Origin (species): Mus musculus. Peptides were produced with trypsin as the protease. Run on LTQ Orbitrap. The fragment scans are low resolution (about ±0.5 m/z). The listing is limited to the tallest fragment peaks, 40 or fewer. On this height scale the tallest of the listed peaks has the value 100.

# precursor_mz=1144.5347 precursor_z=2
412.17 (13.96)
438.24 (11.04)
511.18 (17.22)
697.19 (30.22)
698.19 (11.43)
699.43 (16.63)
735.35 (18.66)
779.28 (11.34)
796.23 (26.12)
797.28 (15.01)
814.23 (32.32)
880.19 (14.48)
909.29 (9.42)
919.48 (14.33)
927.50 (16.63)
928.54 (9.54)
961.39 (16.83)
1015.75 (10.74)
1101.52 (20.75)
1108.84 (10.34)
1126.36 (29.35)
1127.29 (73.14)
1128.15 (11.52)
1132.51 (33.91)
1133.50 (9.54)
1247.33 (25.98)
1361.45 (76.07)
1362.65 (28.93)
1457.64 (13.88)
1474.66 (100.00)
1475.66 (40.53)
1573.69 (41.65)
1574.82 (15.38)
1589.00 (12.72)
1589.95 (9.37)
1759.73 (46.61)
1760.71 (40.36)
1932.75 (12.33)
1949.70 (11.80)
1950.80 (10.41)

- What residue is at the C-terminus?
  Residue: lysine (K).

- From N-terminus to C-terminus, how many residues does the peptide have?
  Residues: 20.

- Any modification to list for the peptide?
  Yes, it is modified: a heavy SILAC label on K20.

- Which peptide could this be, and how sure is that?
  EENGVWVLNDGNFDNFVADK[Label:13C(6)], 99%

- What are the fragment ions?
  412.17 (b4-H2O), 438.24 (y4), 511.18 (b5-H2O), 697.19 (b6-H2O), 699.43 (y6), 796.23 (b7-H2O or y7-H2O), 814.23 (b7 or y7), 909.29 (b8-H2O), 927.50 (b8), 928.54 (b8+i), 961.39 (y8), 1015.75 (y18^2), 1132.51 (y10), 1133.50 (y10+i), 1247.33 (y11), 1361.45 (y12), 1362.65 (y12+i), 1457.64 (b13-NH3 or y13-NH3), 1474.66 (y13), 1475.66 (y13+i), 1573.69 (y14), 1574.82 (y14+i), 1759.73 (y15), 1760.71 (y15+i), 1932.75 (b17-NH3), 1949.70 (b17), 1950.80 (b17+i)

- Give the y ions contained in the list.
  y4, y6, y8, y10, y11, y12, y13, y14, y15 and y18.

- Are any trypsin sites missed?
  No missed cleavages.

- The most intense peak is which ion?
  Ion y13 is the peak at m/z 1474.66: the last 13 residues (LNDGNFDNFVADK), charge 1+.

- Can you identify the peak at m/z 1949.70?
  The ion b17 gives the peak at m/z 1949.70; it corresponds to the first 17 residues (EENGVWVLNDGNFDNFV), charge 1+.